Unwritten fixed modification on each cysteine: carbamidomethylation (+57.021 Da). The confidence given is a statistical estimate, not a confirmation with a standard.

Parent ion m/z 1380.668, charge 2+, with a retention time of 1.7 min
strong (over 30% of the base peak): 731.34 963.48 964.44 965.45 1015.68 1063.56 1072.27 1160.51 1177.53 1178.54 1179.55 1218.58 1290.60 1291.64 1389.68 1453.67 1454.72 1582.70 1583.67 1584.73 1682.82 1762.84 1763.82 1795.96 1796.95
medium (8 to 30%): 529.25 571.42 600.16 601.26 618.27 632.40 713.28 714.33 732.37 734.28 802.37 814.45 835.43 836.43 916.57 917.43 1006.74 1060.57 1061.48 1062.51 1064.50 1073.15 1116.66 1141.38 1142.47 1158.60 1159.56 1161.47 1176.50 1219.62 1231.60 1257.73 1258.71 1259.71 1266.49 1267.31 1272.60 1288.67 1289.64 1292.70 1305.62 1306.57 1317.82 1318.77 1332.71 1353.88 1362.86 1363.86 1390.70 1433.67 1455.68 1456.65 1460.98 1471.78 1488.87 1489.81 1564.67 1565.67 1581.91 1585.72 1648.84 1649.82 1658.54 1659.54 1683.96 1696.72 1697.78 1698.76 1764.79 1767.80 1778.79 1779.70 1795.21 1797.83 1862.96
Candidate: [+42.0106]-ENNFALPAVNCVGTDSINAVLETAAK (0.25)
Neutral mass: 2759.321 Da
Fragment matches:
- y17+, 1762.84
- y21++, 1072.27
- y20++, 1015.68
- y17+ 13C, 1763.82
- y14+, 1389.68
- b6+ or y7+, 731.34
- b5+, 618.27
- y14+ 13C, 1390.70
- y9+, 916.57
- y11+, 1116.66
- y16+ 13C, 1649.82
- b6-NH3+ or y7-NH3+, 714.33
- b6-H2O+, 713.28
- y8+, 802.37
- y16+, 1648.84
- y6+, 632.40
- y12+, 1231.60
- y15+, 1488.87
- b5-NH3+, 601.26
- y13+, 1332.71
- b4-H2O+, 529.25
- b5-H2O+, 600.16
- y9+ 13C, 917.43
- y15-NH3+, 1471.78
- y15+ 13C, 1489.81
- b11+, 1272.60

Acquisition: Proteolysis: trypsin. Instrument | LTQ Orbitrap Velos. Fragment tolerance: 0.5 m/z.